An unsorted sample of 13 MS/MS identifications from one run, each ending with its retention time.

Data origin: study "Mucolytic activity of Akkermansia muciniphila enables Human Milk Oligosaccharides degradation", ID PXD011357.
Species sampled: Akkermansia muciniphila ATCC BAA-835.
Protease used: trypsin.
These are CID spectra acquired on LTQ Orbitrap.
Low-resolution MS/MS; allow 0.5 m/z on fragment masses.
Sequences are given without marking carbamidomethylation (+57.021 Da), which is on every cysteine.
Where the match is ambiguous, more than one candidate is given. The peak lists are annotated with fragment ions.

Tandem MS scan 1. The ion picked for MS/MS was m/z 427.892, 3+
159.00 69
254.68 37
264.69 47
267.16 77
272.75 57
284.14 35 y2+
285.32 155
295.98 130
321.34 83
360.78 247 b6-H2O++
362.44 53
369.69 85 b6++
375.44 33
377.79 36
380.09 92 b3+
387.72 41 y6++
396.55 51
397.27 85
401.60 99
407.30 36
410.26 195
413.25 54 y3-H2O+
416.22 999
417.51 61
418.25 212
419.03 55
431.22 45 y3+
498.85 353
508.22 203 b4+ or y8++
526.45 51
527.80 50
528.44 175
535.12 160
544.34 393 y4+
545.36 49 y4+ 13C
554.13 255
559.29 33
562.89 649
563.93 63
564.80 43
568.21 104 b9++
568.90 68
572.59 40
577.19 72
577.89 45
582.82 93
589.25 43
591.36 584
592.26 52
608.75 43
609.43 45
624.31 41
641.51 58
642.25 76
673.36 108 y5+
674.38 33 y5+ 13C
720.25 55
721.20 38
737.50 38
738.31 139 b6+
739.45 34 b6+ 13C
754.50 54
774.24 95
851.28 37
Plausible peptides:
  HEIQTEIFHK | near certain, 99%
Retention time: 18.8 min

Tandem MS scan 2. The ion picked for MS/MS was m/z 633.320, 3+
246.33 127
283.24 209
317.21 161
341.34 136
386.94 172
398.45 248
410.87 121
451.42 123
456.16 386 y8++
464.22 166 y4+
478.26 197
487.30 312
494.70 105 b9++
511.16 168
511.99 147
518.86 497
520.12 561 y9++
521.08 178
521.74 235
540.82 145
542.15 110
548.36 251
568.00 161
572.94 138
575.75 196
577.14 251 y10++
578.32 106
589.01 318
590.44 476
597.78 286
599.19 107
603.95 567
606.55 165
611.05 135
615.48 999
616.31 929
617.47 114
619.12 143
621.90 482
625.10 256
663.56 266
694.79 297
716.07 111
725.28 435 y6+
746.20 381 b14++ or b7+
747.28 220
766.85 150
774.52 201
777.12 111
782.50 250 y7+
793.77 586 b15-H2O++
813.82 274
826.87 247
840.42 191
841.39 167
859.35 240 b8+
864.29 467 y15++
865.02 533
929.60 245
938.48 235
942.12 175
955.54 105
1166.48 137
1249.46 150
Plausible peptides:
  GLSFLDLIQEGNM(+15.99)GLM(+15.99)K | near certain, 99%
Retention time: 51.5 min

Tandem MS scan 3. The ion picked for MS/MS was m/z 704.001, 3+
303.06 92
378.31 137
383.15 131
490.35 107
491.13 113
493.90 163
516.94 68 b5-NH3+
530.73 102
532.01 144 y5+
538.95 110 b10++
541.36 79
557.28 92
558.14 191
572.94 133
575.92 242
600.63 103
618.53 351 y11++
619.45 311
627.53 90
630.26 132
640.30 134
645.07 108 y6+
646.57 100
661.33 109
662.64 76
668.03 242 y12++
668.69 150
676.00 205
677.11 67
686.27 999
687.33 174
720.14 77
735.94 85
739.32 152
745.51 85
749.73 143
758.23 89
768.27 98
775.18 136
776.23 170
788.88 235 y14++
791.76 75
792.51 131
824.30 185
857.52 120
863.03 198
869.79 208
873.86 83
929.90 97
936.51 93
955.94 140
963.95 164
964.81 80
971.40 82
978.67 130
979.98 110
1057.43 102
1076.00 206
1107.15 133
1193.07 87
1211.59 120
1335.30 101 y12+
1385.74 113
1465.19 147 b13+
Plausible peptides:
  AEDAFQLVSDELM(+15.99)LDGNAR | near certain, 99%
Retention time: 51.4 min

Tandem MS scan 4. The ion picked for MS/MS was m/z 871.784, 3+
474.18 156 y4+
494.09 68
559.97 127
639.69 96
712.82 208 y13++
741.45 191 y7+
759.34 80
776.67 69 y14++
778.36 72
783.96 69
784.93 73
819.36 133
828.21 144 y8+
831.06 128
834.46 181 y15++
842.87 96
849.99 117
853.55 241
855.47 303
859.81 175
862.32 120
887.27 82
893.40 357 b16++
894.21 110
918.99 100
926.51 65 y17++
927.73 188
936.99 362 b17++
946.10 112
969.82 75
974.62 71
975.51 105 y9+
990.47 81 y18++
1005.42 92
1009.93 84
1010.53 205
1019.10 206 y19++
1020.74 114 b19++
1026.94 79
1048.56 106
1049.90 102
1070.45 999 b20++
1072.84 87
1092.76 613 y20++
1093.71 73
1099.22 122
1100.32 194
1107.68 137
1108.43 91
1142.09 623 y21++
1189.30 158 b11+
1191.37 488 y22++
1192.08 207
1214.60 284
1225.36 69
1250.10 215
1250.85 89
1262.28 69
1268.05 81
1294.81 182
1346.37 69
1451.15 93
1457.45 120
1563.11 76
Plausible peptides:
  ACVVFGQIADQLQHAFSPAVPTEK | very likely, 90%
Retention time: 52.6 min

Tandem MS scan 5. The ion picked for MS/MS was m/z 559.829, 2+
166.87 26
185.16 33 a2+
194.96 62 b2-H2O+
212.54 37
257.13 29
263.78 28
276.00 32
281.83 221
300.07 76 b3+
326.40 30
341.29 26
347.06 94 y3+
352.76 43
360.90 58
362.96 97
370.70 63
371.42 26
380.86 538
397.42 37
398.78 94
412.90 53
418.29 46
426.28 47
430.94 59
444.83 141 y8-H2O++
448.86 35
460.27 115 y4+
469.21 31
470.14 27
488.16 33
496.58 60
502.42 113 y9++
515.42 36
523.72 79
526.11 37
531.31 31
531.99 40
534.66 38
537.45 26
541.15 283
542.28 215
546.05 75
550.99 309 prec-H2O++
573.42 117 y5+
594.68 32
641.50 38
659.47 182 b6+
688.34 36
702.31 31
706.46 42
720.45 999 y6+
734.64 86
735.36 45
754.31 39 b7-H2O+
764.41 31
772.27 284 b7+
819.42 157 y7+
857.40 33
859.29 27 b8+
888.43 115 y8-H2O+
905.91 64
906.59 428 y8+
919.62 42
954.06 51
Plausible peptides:
  DPSVFLLSLK | near certain, 99%
Retention time: 46.6 min

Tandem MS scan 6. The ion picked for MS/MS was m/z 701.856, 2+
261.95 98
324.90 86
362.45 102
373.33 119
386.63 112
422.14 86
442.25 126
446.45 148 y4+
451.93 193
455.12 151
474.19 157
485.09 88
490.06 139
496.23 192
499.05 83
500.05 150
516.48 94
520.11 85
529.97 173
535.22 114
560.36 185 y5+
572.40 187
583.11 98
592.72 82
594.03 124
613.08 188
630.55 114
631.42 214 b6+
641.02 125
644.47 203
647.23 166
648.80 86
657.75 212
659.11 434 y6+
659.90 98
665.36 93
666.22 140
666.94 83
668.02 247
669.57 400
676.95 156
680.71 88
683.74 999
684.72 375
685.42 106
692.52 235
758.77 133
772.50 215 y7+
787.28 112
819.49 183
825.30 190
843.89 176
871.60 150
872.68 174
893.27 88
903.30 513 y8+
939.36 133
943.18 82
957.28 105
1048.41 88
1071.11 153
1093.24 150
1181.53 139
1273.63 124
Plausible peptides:
  VGDDLMLVNPSSR | near certain, 99%
Retention time: 30.9 min

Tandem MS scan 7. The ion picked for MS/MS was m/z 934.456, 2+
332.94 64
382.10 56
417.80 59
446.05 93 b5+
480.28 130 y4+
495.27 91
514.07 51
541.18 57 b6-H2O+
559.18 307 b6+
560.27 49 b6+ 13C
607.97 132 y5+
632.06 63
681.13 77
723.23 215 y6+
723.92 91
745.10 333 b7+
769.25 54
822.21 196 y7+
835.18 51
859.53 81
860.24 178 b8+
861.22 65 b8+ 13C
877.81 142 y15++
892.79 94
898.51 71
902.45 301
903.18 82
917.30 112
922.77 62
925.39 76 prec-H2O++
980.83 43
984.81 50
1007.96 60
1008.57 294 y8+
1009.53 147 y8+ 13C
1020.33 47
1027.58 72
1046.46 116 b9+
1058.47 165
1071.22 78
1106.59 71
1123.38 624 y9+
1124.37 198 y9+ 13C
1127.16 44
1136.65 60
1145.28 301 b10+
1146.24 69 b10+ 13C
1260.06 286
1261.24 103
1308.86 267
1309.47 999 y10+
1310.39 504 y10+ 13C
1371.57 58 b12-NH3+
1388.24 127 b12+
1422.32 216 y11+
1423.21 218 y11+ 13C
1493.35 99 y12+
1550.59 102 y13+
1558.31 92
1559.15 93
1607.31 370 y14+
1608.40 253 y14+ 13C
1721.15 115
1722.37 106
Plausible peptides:
  IM(+15.99)GGAIWDWVDQGLYK | near certain, 99%
Retention time: 53.4 min

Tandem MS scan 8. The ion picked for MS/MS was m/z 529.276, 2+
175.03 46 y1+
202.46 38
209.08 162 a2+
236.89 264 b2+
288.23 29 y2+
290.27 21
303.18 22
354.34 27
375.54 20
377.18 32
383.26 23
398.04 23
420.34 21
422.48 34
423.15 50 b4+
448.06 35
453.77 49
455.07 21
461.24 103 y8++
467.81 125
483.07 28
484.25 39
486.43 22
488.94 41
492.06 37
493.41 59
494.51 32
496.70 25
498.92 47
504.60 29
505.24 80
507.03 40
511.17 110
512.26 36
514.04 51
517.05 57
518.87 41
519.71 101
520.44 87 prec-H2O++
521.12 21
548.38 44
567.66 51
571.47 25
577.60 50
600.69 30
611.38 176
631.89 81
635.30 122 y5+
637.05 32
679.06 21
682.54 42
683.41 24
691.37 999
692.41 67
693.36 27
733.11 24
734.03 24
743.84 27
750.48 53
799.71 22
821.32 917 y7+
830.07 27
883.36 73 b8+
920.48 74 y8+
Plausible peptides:
  HVADSPYLR | near certain, 99%
Retention time: 16.0 min

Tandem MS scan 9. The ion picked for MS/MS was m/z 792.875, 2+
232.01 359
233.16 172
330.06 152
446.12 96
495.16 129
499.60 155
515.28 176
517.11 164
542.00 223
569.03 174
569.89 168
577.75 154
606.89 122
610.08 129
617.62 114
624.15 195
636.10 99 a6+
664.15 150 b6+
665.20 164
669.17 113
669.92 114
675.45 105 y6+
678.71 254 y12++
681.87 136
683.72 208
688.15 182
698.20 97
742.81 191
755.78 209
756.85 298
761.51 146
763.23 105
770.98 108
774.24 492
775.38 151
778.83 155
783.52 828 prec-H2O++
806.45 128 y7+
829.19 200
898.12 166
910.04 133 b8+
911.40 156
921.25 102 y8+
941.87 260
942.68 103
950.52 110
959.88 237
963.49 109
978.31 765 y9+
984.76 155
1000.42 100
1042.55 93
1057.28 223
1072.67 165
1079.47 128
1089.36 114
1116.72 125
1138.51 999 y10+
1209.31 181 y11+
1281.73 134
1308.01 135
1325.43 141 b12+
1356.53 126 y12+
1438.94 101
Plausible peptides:
  LDFACGDMNTSIIK | near certain, 99%
Retention time: 34.8 min

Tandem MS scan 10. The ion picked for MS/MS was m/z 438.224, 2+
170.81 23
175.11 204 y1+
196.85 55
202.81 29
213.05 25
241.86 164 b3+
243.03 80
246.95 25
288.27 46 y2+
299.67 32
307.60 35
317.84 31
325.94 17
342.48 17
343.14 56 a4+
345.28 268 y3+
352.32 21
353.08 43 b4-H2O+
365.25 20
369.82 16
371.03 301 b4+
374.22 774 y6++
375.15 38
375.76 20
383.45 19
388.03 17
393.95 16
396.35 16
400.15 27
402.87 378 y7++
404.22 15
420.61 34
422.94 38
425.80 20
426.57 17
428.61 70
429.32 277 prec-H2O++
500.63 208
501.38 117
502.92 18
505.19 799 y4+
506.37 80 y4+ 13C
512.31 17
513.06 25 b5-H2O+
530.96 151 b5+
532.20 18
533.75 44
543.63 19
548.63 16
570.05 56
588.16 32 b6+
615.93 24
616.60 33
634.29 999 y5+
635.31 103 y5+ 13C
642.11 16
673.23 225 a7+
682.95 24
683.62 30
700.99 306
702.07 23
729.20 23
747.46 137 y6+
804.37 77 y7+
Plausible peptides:
  AGLECGIR | near certain, 99%
Retention time: 16.6 min

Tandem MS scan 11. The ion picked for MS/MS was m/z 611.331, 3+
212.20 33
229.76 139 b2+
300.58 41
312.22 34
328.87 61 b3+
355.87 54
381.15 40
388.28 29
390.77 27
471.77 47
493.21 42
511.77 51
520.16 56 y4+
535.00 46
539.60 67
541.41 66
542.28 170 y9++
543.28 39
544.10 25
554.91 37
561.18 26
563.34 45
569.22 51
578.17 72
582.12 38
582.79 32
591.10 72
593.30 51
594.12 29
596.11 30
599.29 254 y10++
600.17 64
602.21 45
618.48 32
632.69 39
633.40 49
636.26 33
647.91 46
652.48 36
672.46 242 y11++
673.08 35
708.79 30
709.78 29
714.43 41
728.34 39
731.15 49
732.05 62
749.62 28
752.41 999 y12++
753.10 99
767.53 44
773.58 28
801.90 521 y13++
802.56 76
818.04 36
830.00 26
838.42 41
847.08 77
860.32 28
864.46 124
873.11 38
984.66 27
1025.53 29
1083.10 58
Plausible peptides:
  DNVCFIHVTLLPYIK | near certain, 99%
Retention time: 48.9 min

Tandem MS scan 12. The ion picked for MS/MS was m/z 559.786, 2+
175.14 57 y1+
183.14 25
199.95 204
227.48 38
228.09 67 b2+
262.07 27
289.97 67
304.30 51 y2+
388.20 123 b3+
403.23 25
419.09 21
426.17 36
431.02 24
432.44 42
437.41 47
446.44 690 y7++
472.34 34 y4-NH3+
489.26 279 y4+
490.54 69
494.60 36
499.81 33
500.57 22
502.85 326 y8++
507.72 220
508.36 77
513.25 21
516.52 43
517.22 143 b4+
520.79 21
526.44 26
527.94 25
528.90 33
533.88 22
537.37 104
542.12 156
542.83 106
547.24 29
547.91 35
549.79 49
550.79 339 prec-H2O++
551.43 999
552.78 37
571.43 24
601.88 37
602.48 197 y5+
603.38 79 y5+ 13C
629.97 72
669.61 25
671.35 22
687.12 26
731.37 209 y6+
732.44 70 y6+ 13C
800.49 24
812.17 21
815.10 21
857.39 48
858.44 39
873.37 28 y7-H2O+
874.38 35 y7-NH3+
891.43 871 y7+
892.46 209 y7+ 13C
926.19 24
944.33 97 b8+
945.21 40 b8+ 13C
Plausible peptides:
  NICEIGKER | near certain, 99%
Retention time: 13.8 min

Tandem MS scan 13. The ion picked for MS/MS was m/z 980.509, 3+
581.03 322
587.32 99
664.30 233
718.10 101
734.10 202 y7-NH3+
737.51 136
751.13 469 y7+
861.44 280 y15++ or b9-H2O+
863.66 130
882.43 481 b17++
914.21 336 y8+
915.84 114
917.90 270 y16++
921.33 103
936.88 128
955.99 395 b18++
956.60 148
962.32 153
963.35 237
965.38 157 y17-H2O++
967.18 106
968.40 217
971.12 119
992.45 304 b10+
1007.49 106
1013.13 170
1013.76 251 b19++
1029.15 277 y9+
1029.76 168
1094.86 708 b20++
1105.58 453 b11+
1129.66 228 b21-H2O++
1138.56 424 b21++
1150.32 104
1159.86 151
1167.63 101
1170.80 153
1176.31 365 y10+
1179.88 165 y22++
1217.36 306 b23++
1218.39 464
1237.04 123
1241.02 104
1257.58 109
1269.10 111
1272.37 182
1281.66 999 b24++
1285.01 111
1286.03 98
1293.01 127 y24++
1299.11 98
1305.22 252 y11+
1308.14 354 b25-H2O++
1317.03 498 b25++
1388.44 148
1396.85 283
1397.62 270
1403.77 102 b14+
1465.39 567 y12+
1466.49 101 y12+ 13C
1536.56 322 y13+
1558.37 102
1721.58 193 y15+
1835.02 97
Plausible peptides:
  KILIIGSGPIIIGQACEFDYSGTQACK | near certain, 99%
Retention time: 42.9 min